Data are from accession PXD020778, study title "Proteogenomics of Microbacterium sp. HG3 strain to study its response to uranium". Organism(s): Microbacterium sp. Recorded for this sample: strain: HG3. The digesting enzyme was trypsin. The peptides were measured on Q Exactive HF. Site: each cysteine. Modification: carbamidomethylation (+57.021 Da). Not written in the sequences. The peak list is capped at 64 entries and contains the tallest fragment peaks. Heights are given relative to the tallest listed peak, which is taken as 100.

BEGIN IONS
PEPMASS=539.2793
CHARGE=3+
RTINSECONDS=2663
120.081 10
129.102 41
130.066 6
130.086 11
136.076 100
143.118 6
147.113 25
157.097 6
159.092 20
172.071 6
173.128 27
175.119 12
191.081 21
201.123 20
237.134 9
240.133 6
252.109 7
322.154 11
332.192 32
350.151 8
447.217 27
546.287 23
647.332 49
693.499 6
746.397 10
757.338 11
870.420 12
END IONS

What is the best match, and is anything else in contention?
YWVHNGLVTVDGQK
Match probability: 99%
Other possibilities: -

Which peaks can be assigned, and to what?
y1-H2O 129.102
y1-NH3 130.086
Y immonium 136.076
y1 147.113
W immonium 159.092
NG internal 172.071
VT-CO internal 173.128
VT internal 201.123
VH internal 237.134
HN internal 252.109
a2 322.154
y3 332.192
b2 350.151
y4 447.217
y5 546.287
y6 647.332
y7 746.397
b6 757.338
b7 870.420

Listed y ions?
y1, y3, y4, y5, y6 and y7.